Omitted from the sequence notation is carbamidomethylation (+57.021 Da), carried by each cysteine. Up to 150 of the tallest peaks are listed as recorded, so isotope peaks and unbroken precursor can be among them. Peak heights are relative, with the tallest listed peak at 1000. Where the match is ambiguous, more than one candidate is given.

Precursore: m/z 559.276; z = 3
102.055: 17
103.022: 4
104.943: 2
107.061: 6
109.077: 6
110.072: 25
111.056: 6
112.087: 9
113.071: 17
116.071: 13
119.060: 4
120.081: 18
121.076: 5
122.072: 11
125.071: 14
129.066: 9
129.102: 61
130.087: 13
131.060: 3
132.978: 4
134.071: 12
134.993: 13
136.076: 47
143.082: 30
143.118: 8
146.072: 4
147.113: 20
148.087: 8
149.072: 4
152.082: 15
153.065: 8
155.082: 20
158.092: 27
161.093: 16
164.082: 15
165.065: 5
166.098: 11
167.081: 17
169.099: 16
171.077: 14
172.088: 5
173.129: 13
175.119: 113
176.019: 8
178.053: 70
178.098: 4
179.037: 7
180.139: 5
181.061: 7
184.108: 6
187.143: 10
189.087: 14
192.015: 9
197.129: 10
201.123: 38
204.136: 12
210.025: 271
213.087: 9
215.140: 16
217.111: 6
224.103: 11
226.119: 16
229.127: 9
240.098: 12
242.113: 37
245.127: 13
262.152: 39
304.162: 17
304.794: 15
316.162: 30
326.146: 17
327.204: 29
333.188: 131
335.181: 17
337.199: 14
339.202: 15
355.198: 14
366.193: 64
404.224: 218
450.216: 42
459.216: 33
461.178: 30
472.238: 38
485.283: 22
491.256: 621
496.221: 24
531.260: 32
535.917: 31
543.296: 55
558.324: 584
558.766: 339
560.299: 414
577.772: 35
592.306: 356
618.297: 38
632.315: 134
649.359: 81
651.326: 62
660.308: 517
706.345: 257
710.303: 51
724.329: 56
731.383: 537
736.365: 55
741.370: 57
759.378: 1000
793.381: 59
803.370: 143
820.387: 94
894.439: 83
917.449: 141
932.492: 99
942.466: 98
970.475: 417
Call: TSWREVPNNTSAASR (prob. 99%)
Modified residues: none | Formula: C69H110N24O25 | Monoisotopic mass: 1674.8074 Da | Share of listed intensity explained: 60% | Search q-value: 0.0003
Peak identities:
Imm-E 102.055
Imm-R-NH3 112.087
internal-AA 143.082
y1-NH3 158.092
a2 161.093
b2-H2O 171.077
y1 175.119
b2 189.087
internal-VP 197.129
y2-NH3 245.127
y2 262.152
y3-NH3 316.162
internal-PNN 326.146
y3 333.188
y4 404.224
y9-H2O^2+ 450.216
y9^2+ 459.216
y5 491.256
b4 531.260
y6 592.306
a5 632.315
y12^2+ 651.326
b5 660.308
y7 706.345
a6 731.383
b6-H2O 741.370
b6 759.378
y8-NH3 803.370
y8 820.387
y9 917.449
b8 970.475

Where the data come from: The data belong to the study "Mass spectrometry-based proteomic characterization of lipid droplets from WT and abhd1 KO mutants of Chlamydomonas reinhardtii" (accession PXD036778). The analysed material came from Chlamydomonas reinhardtii. Experimental condition: material: isolated lipid droplets; treatment: nitrogen starvation; genotype: abhd1-2 knockout. Protein digestion was performed with trypsin. Measurements were performed with Q Exactive HF as the instrument.